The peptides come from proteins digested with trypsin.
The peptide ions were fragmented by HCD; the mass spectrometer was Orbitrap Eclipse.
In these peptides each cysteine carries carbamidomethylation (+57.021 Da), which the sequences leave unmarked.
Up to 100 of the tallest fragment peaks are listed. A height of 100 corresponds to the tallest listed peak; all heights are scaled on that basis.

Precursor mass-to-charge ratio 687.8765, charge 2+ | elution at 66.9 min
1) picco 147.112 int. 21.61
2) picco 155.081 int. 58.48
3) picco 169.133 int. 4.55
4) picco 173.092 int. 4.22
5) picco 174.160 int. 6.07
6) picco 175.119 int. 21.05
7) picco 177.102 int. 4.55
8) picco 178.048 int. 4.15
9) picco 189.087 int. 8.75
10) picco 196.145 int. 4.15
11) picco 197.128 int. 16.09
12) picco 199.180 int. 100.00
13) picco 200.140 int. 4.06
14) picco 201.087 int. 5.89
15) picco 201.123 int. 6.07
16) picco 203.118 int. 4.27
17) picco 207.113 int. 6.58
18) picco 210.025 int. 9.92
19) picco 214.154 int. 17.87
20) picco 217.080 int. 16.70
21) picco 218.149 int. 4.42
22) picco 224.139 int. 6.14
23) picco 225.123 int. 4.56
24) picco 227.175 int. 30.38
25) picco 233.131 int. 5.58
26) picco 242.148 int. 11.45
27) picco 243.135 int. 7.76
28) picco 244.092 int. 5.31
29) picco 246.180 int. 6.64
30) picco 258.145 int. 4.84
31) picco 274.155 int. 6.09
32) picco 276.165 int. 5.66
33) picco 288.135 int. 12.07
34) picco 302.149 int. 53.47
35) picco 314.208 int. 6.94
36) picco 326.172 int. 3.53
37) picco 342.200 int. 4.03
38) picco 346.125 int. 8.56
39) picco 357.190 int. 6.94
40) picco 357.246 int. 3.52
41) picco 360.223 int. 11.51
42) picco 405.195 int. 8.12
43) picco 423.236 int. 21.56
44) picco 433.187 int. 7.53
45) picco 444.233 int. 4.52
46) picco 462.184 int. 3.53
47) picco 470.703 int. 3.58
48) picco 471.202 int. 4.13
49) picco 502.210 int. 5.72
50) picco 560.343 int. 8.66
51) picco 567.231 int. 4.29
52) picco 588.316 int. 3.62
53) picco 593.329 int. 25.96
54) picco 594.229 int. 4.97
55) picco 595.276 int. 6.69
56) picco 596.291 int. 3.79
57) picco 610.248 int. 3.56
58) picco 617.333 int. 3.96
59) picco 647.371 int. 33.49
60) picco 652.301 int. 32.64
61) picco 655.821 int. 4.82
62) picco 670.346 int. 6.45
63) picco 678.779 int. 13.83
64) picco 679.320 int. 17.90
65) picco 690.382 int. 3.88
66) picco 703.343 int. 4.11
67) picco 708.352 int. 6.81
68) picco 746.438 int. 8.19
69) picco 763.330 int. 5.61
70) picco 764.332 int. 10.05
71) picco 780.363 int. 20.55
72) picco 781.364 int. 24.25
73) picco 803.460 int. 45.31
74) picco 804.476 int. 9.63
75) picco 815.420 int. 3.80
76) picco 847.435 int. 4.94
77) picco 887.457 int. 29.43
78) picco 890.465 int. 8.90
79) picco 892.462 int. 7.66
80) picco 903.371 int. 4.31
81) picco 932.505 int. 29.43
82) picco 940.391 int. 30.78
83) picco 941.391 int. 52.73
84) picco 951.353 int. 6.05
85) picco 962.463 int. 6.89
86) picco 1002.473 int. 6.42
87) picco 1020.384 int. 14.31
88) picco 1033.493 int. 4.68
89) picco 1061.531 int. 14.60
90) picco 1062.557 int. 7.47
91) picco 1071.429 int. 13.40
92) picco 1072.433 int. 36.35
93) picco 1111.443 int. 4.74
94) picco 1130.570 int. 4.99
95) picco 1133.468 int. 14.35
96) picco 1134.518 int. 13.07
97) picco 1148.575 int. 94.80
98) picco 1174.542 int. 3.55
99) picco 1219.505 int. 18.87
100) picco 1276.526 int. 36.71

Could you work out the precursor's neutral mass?
In daltons, 1373.738, from (m/z − 1.00728) × 2.

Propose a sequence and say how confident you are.
LISEEGVSSLNVK, 99%

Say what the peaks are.
147.112: y1 | 199.180: a2 | 227.175: b2 | 246.180: y2 | 314.208: b3 | 346.125: internal-SEE | 360.223: y3 | 560.343: y5 | 647.371: y6 | 746.438: y7 | 803.460: y8 | 815.420: b8 | 932.505: y9 | 1130.570: y11-18 | 1148.575: y11